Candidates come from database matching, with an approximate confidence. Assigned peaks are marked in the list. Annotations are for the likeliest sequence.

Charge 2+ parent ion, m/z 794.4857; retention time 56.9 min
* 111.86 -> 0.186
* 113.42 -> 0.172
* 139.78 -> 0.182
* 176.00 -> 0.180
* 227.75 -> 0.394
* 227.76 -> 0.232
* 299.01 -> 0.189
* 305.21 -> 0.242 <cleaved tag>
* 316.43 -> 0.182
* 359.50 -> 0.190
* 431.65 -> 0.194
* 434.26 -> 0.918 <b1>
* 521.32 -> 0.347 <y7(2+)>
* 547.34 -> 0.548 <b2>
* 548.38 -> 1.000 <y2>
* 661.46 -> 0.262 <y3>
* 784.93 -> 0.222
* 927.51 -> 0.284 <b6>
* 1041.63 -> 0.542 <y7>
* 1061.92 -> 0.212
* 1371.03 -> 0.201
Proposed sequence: (+304.21)-EIPPADIPK(+304.21), high, 98%
Molecular formula: C61[13C]14H124N12[15N]4O20
Calculated monoisotopic mass: 1586.9529 Da
Share of listed intensity explained: 60%
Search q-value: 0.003
Protein's organism: Homo sapiens
Measured neutral mass: 1586.957 Da
Order taken from the database: P3-D6, P8-K9

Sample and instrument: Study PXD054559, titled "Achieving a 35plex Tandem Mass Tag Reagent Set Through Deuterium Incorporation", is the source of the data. The origin of the sample is Homo sapiens. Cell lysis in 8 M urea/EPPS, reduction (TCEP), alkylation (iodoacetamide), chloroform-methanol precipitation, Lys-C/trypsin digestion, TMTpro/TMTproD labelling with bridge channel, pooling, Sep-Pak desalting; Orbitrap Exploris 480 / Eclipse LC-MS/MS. Cleavage enzyme: trypsin. The fragmentation method was HCD.